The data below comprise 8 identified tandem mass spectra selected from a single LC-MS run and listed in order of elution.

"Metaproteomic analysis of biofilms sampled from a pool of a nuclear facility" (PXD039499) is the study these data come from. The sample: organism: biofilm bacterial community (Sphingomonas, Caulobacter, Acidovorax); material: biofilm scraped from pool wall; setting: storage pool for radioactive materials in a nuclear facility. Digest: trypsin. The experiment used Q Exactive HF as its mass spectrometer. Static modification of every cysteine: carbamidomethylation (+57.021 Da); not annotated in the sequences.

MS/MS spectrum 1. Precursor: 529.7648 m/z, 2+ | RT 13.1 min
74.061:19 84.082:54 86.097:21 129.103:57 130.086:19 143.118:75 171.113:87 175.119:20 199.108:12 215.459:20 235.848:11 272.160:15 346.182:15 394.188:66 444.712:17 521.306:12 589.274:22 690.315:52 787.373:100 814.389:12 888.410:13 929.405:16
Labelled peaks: 175.119 = y1, 346.182 = y3, 589.274 = y5, 690.315 = y6, 787.373 = y7, 394.188 = y7^2, 888.410 = y8, 444.712 = y8^2, 171.113 = b2, 272.160 = b3, 143.118 = a2, 199.108 = internal TP, 74.061 = immonium T, 86.097 = immonium L/I
Best candidate: GITPTQN[Deamidated]GNR [0.90]; alternatively GITPTQ[Deamidated]NGNR [0.10]
Bonds covered: 6 of 9

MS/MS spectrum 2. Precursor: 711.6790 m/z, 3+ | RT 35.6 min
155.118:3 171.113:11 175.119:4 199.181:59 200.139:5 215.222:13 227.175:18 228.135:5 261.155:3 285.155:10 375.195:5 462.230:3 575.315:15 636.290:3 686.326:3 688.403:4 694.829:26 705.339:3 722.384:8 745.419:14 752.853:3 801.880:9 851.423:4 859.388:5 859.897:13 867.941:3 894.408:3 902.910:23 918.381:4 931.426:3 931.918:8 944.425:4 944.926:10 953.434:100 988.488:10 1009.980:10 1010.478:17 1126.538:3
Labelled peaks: 175.119 = y1, 462.230 = y4, 575.315 = y5, 722.384 = y6, 851.423 = y7, 988.488 = y8, 694.829 = y11^2, 801.880 = y13^2, 859.388 = y14^2, 902.910 = y15^2, 953.434 = y16^2, 1009.980 = y17^2, 227.175 = b2, 944.425 = y16-H2O^2, 944.926 = y16-NH3^2, 1126.538 = b10-H2O, 199.181 = a2, 705.339 = p-H2O^3, 859.897 = y14^2 13C, 1010.478 = y17^2 13C
Best candidate: LITSDVDERDHEFLTGER isolated at M+1 [0.99]
Bonds covered: 12 of 17
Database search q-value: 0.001

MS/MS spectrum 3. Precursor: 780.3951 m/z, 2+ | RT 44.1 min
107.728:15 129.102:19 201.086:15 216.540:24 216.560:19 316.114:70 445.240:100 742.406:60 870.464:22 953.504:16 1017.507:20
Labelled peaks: 445.240 = y4, 742.406 = y7, 870.464 = y9, 1017.507 = y10, 201.086 = b2, 316.114 = b3, 129.102 = y1-H2O, 953.504 = y10-CH4SO
Best candidate: AEDLLM[Oxidation]GAPSLPSNK isolated at M+1 [0.90]
Bonds covered: 6 of 14
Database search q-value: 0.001

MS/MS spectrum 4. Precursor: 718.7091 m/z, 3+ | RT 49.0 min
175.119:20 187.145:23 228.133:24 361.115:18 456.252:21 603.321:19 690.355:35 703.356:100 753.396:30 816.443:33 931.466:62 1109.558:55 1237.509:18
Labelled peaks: 175.119 = y1, 703.356 = y7, 816.443 = y8, 931.466 = y9, 753.396 = b7, 1109.558 = b10, 603.321 = b11-NH3^2, 228.133 = internal NI
Best candidate: GAERPEIIENIDIGGPSMVR isolated at M+1 [0.90]
Bonds covered: 6 of 19
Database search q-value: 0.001

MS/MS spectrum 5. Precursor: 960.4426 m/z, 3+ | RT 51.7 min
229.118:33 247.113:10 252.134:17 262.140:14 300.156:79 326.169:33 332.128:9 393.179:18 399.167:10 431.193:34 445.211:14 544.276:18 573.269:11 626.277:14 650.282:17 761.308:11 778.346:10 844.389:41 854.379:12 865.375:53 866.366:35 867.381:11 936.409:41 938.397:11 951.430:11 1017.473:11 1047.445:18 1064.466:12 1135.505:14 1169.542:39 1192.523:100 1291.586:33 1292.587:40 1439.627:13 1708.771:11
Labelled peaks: 262.140 = y2, 393.179 = y3, 650.282 = y5, 778.346 = y6, 865.375 = y7, 936.409 = y8, 1064.466 = y9, 1135.505 = y10, 1192.523 = y11, 1291.586 = y12, 854.379 = y16^2, 229.118 = b2, 300.156 = b3, 431.193 = b4, 544.276 = b5, 844.389 = b8, 1169.542 = b11, 761.308 = y6-NH3, 1047.445 = y9-NH3, 247.113 = internal M[Oxidation]V, 326.169 = internal DPL, 332.128 = internal EAM, 445.211 = internal EAMI, 573.269 = internal PATM[Oxidation]VG, 1292.587 = y12 13C
Best candidate: VEAMIQGDPLDPATM[Oxidation]VGAQASQEQMDK isolated at M+3 [0.90]; alternatively VEAMIQGDPLDP[Oxidation]ATMVGAQASQEQMDK isolated at M+3 [0.05]
Bonds covered: 16 of 26

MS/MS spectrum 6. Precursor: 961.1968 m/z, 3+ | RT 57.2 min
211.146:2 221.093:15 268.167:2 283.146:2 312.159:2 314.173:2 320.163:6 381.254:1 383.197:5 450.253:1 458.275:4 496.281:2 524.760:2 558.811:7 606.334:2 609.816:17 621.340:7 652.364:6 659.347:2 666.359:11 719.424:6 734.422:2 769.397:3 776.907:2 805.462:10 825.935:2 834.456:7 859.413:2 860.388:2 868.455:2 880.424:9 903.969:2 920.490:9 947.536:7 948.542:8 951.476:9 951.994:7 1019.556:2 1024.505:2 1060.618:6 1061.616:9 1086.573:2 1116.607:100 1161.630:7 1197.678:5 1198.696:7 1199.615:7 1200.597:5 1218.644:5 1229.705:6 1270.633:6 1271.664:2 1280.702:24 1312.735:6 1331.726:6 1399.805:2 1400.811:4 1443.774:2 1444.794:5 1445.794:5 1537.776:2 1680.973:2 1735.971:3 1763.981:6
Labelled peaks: 458.275 = y4, 621.340 = y5, 734.422 = y6, 805.462 = y7, 920.490 = y8, 1019.556 = y9, 1116.607 = y10, 558.811 = y10^2, 1229.705 = y11, 1399.805 = y13, 1680.973 = y16, 1060.618 = y20^2, 1280.702 = y25^2, 221.093 = b2, 320.163 = b3, 1270.633 = b13, 1537.776 = b16, 769.397 = b16^2, 825.935 = b17^2, 1763.981 = b18, 606.334 = y11-H2O^2, 1735.971 = a18, 211.146 = internal PI, 268.167 = internal VPA, 312.159 = internal PVD, 381.254 = internal PIGL, 383.197 = internal PVDA, 496.281 = internal PVDAL, 659.347 = internal PVDALY, 1400.811 = y13 13C
Best candidate: GYVPAASNRPADAPIGLIPVDALYSPVR isolated at M+2 [0.90]
Bonds covered: 15 of 27
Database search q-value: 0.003

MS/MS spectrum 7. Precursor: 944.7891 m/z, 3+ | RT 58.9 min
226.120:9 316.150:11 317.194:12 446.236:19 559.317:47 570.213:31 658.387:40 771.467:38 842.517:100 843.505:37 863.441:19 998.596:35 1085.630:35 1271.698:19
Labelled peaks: 317.194 = y3, 446.236 = y4, 559.317 = y5, 658.387 = y6, 771.467 = y7, 842.517 = y8, 998.596 = y10, 1085.630 = y11, 1271.698 = y13, 863.441 = y18^2, 316.150 = b3, 226.120 = internal APG, 570.213 = internal PGANDD
Best candidate: VTDVMDATSDAPGANDDASGVALVLEAAR isolated at M+1 [0.90]
Bonds covered: 11 of 28
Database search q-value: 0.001

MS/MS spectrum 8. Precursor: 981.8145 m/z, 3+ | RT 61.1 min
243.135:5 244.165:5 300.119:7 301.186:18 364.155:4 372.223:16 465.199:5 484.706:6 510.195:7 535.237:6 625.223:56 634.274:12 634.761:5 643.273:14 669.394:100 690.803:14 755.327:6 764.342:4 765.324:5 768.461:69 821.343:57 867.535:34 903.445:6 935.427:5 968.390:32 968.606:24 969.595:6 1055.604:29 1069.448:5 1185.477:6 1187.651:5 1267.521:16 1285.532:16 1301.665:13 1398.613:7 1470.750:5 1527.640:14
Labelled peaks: 244.165 = y2, 301.186 = y3, 372.223 = y4, 669.394 = y7, 768.461 = y8, 867.535 = y9, 1055.604 = y11, 1301.665 = y13, 510.195 = b5, 625.223 = b6, 821.343 = b8, 484.706 = b9^2, 1069.448 = b10, 535.237 = b10^2, 1285.532 = b12, 643.273 = b12^2, 1398.613 = b13, 1527.640 = b14, 764.342 = b14^2, 1267.521 = b12-H2O, 634.274 = b12-H2O^2, 690.803 = b13-H2O^2, 755.327 = b14-H2O^2, 243.135 = internal LE, 465.199 = internal FTDT
Best candidate: HDDAADPVFTDTLELDMSTVVPSLAGPK isolated at M+2 [0.99]
Bonds covered: 16 of 27
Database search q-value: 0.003